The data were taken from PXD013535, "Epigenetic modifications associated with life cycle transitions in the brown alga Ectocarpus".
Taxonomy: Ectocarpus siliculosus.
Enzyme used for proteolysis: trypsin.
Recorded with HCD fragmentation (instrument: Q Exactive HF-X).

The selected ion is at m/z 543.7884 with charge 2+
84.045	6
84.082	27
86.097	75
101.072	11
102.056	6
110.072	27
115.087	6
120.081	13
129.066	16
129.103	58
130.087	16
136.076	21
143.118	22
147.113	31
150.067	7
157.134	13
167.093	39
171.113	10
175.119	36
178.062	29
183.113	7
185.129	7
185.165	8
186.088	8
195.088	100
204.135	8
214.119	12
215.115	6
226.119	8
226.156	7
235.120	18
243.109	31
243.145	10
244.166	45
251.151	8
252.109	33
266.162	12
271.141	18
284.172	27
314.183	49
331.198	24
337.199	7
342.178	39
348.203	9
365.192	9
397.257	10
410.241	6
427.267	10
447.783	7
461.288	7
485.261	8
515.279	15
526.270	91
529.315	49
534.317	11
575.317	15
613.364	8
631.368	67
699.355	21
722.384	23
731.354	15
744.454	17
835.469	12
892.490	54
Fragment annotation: y1 (175.119), y5 (575.317), y6 (722.384), y7 (835.469), y8 (892.490), y9²⁺ (515.279), b2 (195.088), b3 (252.109), b4 (365.192), a2 (167.093), a4 (337.199), immonium E-H2O (84.045), immonium L/I (86.097), immonium E (102.056), immonium H (110.072), immonium F (120.081)
Peptide: GHGLFTVAER
Probability: 0.99
Close rivals: none close
PTMs: none | Formula: C48H75N15O14 | Calculated mass: 1085.5618 Da | Error: +0.4 ppm | Backbone bonds with an ion: 6 of 9 | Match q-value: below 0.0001 | Protein match: Uncharacterized protein (Esi_0062_0007, D8LR21) | Residues: 228-237 | Taxon: Ectocarpus siliculosus | Residues the ladder does not order: T6-E9